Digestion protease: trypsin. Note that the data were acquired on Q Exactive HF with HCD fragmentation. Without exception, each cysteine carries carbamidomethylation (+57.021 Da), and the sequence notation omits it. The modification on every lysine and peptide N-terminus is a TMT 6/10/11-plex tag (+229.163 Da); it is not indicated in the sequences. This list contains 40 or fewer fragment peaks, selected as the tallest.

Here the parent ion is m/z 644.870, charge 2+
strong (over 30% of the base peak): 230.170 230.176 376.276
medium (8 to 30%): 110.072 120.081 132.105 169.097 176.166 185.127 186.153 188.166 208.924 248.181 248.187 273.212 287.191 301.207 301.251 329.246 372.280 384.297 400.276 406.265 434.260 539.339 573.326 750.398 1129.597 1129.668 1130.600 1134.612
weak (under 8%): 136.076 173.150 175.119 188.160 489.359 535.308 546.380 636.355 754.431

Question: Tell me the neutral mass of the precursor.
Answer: It is 1287.725 Da, since (m/z − 1.00728) × 2 gives that value.

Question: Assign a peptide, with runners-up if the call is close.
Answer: GFTTNYK, 99%

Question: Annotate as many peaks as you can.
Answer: imm F at 120.081; imm Y at 136.076; cleaved tag at 230.170; b(1) at 287.191; y(1) at 376.276; a(2) at 406.265; b(2) at 434.260; b(3) at 535.308; y(2) at 539.339; b(4) at 636.355; b(5) at 750.398; y(4) at 754.431

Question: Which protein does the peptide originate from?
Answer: Mitochondrial tRNA methylthiotransferase CDK5RAP1 (CDK5RAP1, Q96SZ6), residues 340 to 346.